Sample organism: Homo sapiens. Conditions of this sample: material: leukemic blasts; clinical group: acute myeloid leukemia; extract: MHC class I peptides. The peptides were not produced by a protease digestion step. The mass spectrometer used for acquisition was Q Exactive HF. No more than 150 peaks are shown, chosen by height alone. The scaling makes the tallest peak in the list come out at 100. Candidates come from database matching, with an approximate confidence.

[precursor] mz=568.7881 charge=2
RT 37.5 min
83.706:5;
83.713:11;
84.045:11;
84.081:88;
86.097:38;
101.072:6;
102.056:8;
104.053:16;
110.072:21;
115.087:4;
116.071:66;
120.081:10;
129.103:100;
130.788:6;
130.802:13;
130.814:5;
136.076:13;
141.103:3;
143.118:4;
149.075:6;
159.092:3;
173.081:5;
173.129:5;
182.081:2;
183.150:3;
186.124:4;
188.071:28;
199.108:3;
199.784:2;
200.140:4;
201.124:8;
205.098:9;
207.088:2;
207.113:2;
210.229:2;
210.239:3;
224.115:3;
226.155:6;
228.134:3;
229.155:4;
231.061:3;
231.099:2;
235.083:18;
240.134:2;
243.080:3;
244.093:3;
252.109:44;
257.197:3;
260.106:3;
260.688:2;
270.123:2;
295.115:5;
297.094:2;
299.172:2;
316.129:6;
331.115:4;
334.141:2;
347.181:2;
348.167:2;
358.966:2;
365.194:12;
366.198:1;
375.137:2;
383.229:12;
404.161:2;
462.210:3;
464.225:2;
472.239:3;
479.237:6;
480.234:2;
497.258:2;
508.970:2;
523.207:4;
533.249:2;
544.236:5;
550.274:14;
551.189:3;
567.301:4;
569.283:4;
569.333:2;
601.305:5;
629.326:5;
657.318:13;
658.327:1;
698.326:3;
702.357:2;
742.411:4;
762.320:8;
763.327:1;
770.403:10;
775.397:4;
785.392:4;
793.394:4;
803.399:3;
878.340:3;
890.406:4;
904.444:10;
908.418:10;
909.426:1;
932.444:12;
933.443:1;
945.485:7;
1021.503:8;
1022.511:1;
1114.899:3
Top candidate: NHINAKDDLP [secure, 99%]
Modified residues: none
Formula: C48H77N15O17
Theoretical neutral mass: 1135.5622 Da
Mass error: -0.5 ppm
Cleavages seen: 7 of 9
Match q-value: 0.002
From protein: Superkiller complex protein 3 (SKIC3, Q6PGP7)
Protein positions: 88-97
Measured neutral mass: 1135.562 Da
Residues the ladder does not order: N1-H2, K6-D7
Fragment assignments: imm(K-NH3) (84.081) | imm(L/I) (86.097) | imm(H) (110.072) | y1 (116.071) | a2 (224.115) | y2 (229.155) | b2-NH3 (235.083) | b2 (252.109) | internal INA (299.172) | b3-H2O (347.181) | b3-NH3 (348.167) | b3 (365.194) | b3 iso1 (366.198) | b4-NH3 (462.210) | internal KDDL (472.239) | b4 (479.237) | b5-NH3 (533.249) | b5 (550.274) | b7 (793.394) | b8-H2O (890.406) | b8 (908.418) | b8 iso1 (909.426) | b9 (1021.503) | b9 iso1 (1022.511)